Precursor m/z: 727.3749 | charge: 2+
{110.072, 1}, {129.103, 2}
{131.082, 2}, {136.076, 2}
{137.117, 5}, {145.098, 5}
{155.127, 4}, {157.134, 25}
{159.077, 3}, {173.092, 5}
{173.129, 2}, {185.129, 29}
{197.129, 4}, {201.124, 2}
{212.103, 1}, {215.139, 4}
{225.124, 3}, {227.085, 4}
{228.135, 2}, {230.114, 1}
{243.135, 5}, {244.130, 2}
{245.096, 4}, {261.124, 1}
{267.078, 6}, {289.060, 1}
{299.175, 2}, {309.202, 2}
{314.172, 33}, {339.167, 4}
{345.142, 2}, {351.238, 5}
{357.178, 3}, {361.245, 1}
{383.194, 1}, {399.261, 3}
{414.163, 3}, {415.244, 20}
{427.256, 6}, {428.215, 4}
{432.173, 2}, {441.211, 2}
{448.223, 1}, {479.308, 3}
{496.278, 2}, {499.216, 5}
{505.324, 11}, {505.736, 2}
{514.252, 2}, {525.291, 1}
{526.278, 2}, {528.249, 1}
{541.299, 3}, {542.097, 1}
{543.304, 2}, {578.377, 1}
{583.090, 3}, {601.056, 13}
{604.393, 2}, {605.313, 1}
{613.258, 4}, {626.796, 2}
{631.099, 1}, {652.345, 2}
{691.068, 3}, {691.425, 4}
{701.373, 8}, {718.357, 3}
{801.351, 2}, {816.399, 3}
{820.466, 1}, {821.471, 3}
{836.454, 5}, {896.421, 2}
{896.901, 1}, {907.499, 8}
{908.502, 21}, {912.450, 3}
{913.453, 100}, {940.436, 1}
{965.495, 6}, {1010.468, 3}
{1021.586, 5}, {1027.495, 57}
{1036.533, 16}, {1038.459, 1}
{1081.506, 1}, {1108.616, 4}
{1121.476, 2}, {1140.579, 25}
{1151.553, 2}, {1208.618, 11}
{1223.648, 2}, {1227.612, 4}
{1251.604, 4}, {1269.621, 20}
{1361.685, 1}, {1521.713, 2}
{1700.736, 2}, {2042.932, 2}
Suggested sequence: AIEINPDSAQPYK(+8.01)
ID confidence: 0.99
Competing matches: none in contention
Modifications: a heavy SILAC label on K13 | Precursor mass error: +0.9 ppm | Stretches of unproven order: A1-I2, S8-A9, P11-Y12
Peak identities:
155.127: y1
415.244: y3
543.304: y4
701.373: y6
816.399: y7
913.453: y8
1027.495: y9
514.252: y9++
1140.579: y10
1269.621: y11
185.129: b2
314.172: b3
427.256: b4
541.299: b5
137.117: y1-H2O
525.291: y4-H2O
526.278: y4-NH3
896.421: y8-NH3
448.223: y8-H2O++
1010.468: y9-NH3
505.736: y9-NH3++
1251.604: y11-H2O
626.796: y11-NH3++
157.134: a2
399.261: a4
131.082: SA-CO internal
159.077: SA internal
212.103: NP internal
215.139: IE-CO internal
225.124: IE-H2O internal
228.135: IN internal
243.135: IE internal
261.124: PY internal
339.167: EIN-H2O internal
357.178: EIN internal
414.163: NPDS internal
499.216: PDSAQ internal
136.076: immonium Y

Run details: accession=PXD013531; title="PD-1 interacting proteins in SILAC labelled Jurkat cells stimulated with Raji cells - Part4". The sample derives from Homo sapiens. The sample: strain: Jurkat T cells with heavy-labelled Raji B cells; material: PD-1-OST affinity-purified complexes from cell lysate; extract: Strep-Tactin affinity purification. Digestion was done with trypsin. The mass spectrometer was Orbitrap Fusion Lumos. Fragments with a clear isotope pattern were recalculated as singly charged ions.